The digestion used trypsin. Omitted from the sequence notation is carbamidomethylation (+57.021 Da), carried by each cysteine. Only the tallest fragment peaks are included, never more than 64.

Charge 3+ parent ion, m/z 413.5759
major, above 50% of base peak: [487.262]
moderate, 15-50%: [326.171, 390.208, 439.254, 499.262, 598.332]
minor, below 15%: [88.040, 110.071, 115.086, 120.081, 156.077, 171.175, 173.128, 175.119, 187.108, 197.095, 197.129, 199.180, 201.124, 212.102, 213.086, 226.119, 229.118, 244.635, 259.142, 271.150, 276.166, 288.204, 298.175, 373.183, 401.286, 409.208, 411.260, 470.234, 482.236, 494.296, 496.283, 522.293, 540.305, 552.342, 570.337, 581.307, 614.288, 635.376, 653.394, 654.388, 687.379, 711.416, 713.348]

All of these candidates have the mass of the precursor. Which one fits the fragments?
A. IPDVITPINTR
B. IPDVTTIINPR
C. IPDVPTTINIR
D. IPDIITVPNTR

D = IPDIITVPNTR. Matched b and y ions by option: 4 for A, 2 for B, 4 for C and 9 for D.

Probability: 99%
Peaks accounted for:
175.119 → y1
276.166 → y2
390.208 → y3
487.262 → y4
687.379 → y6
326.171 → b3
439.254 → b4
552.342 → b5
653.394 → b6
259.142 → y2-NH3
373.183 → y3-NH3
470.234 → y4-NH3
635.376 → b6-H2O
298.175 → a3
411.260 → a4
173.128 → int. TV-CO
197.129 → int. VP
201.124 → int. TV
212.102 → int. PN
213.086 → int. PD
229.118 → int. DI
540.305 → int. PDIIT
88.040 → imm D